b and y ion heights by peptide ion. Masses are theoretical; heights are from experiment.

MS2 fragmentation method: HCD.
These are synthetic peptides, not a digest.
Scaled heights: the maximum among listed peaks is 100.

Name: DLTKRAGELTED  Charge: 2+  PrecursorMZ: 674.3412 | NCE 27
607.822 100 = b11++, 616.828 46 = y11++, 543.301 37 = b10++, 984.547 28 = b9, 560.286 27 = y10++,
229.118 19 = b2, 871.463 18 = b8, 364.135 18 = y3, 1085.595 16 = b10, 263.087 12 = y2,
492.777 11 = b9++, 890.421 10 = y8, 1119.564 10 = y10, 1018.516 7 = y9, 614.362 6 = b5,
477.219 6 = y4, 330.166 6 = b3, 685.399 6 = b6, 742.421 5 = b7, 509.762 4 = y9++,
436.235 4 = b8++, 734.320 4 = y7, 134.045 2 = y1, 663.283 2 = y6, 606.262 1 = y5

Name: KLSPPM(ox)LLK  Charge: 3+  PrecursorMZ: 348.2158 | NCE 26
426.271 100 = b4, 329.218 64 = b3, 147.113 63 = y1, 373.281 49 = y3, 260.197 48 = y2,
520.316 48 = y4, 617.369 47 = y5, 357.715 23 = y6++, 242.186 22 = b2, 262.166 20 = b5++,
670.359 10 = b6, 309.188 7 = y5++, 335.683 6 = b6++, 714.422 4 = y6, 523.324 4 = b5,
213.639 4 = b4++, 783.443 3 = b7, 187.144 2 = y3++

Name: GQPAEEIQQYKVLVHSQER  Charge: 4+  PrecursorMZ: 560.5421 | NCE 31
685.360 100 = y17+++, 186.087 49 = b2, 656.311 24 = y5, 629.330 23 = y15+++, 519.252 20 = y4,
653.009 16 = y16+++, 755.379 16 = y6, 175.119 14 = y1, 943.492 14 = y15++, 328.659 13 = y5++,
586.316 12 = y14+++, 757.907 12 = y12++, 868.464 11 = y7, 629.849 10 = y10++, 979.010 10 = y16++,
543.302 10 = y13+++, 814.449 9 = y13++, 878.971 8 = y14++, 967.532 7 = y8, 693.878 7 = y11++,
434.735 5 = y7++, 484.270 5 = y8++, 304.162 4 = y2, 378.193 4 = y6++

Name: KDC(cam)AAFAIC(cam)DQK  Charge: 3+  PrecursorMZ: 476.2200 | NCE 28
550.229 100 = y4, 546.234 74 = b5, 693.302 66 = b6, 663.313 62 = y5, 764.340 53 = b7,
734.350 51 = y6, 475.197 21 = b4, 275.171 18 = y2, 332.160 15 = y5++, 390.198 15 = y3,
881.419 12 = y7, 147.113 7 = y1, 877.424 5 = b8, 244.129 5 = b2, 367.679 4 = y6++,
275.618 4 = y4++, 347.155 4 = b6++, 382.673 4 = b7++, 404.160 4 = b3, 441.213 3 = y7++,
238.102 2 = b4++, 273.621 1 = b5++

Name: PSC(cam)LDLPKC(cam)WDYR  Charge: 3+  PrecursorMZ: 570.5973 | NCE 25
338.182 100 = y2, 686.805 48 = b11++, 806.866 48 = y12++, 569.279 35 = y8++, 763.350 28 = y11++,
573.234 26 = b5, 512.737 18 = y7++, 185.092 14 = b2, 799.319 12 = y5, 686.318 11 = b6,
683.335 10 = y10++, 626.793 7 = y9++, 639.289 7 = y4, 345.123 6 = b3, 1024.467 6 = y7,
400.163 6 = y5++, 458.207 5 = b4, 536.252 4 = b9++, 175.119 3 = y1, 453.209 2 = y3,
927.414 2 = y6, 464.211 2 = y6++, 911.466 1 = b8, 783.371 1 = b7, 1137.551 1 = y8,
1252.578 1 = y9, 629.291 1 = b10++, 456.236 1 = b8++, 1071.496 1 = b9, 320.148 1 = y4++

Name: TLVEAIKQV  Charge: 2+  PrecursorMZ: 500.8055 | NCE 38
215.139 100 = b2, 374.240 51 = y3, 246.145 19 = y2, 558.361 11 = y5, 687.404 10 = y6,
487.324 8 = y4, 314.207 6 = b3, 118.086 5 = y1, 786.472 5 = y7, 442.266 4 = b8++,
443.250 4 = b4, 514.287 4 = b5, 883.525 1 = b8